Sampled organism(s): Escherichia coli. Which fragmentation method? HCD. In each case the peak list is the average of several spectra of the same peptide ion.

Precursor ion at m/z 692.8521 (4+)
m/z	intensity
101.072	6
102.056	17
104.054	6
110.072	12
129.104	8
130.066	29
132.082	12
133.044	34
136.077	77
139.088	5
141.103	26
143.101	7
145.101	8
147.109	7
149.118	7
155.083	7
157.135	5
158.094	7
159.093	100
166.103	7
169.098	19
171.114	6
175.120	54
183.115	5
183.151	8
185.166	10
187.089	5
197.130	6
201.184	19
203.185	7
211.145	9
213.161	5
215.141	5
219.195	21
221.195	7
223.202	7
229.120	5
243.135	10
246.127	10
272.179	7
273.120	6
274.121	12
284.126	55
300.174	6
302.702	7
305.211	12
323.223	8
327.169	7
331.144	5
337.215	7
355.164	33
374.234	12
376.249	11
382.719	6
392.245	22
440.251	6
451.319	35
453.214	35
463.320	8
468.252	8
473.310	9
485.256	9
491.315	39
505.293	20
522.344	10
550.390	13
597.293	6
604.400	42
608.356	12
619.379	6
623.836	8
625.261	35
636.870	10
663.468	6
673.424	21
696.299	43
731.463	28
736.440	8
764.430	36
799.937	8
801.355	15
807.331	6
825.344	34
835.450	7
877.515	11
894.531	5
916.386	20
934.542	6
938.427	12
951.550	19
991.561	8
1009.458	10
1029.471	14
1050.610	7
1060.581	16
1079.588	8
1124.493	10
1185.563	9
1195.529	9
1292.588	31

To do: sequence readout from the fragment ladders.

The uncharged mass of the precursor at m/z 692.8521 (4+) is 2767.379 Da.

y series, reading in from the C-terminus, initial value water plus a proton (19.018):
y1 175.120: +156.102 = R
y3 453.214: +278.094 = perhaps D + Y, or F + M, or M + M(+15.99) (order unknown)
y5 625.261: +172.047 = perhaps D + G (order unknown)
y6 696.299: +71.038 = A
y7 825.344: +129.045 = E
y8 938.427: +113.083 = L/I
y9 1009.458: +71.031 = A
y10 1124.493: +115.035 = D
y11 1195.529: +71.036 = A
y12 1292.588: +97.059 = P
Subtracting the last y ion from MH+: 1475.80 = a gap, left open

Series: b; read from: N-terminus; start: a proton (1.007):
b1 392.245: +391.238 = S with the terminal +304.21
b2 491.315: +99.070 = V
b3 604.400: +113.085 = L/I
b? 764.430: +160.030 = perhaps C + G (order unknown)
b? 877.515: +113.085 = L/I
b? 934.542: +57.027 = G
b? 991.561: +57.019 = G

b 991.561 plus y 1292.588 differs from the neutral mass plus two protons by 485.24 = a gap, left open

These singly charged ions give only part of the sequence: (itraq8)-SVL(160.030 Da)LGG(485.24 Da)PADALEA(172.047 Da)(278.094 Da)R. L stands for leucine or isoleucine, which have the same mass.

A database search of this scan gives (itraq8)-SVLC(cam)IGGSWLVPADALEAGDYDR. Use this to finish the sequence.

C(cam) accounts for the 160.030 gap (calc. 160.031).
SWLV accounts for the 485.24 gap (calc. 485.264).
GD accounts for the 172.047 gap (calc. 172.048).
YD accounts for the 278.094 gap (calc. 278.090).
Whole peptide: calculated 2767.379 Da, measured 2767.379.

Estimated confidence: 0.99
Fragment matches: 175.120 y1; 453.214 y3; 625.261 y5; 696.299 y6; 825.344 y7; 938.427 y8; 1009.458 y9; 1124.493 y10; 1195.529 y11; 1292.588 y12; 392.245 b1; 491.315 b2; 604.400 b3; 764.430 b4; 877.515 b5; 934.542 b6; 991.561 b7; 158.094 y1-NH3; 273.120 y2-NH3; 807.331 y7-H2O; 473.310 b2-H2O; 1060.581 b8-H2O; 463.320 a2; 736.440 a4; 141.103 PA-CO internal; 169.098 PA internal; 171.114 IG internal; 185.166 VL-CO internal; 197.130 VP internal; 213.161 VL internal; 215.141 LE-CO internal; 243.135 LE internal; 246.127 LC(cam)-CO internal; 272.179 WL-CO internal; 274.121 LC(cam) internal; 284.126 PAD internal; 300.174 WL internal; 331.144 C(cam)IG internal; 355.164 PADA internal; 468.252 PADAL internal; 597.293 PADALE internal; 102.056 E immonium; 133.044 C(cam) immonium; 136.077 Y immonium; 159.093 W immonium; 305.211 whole tag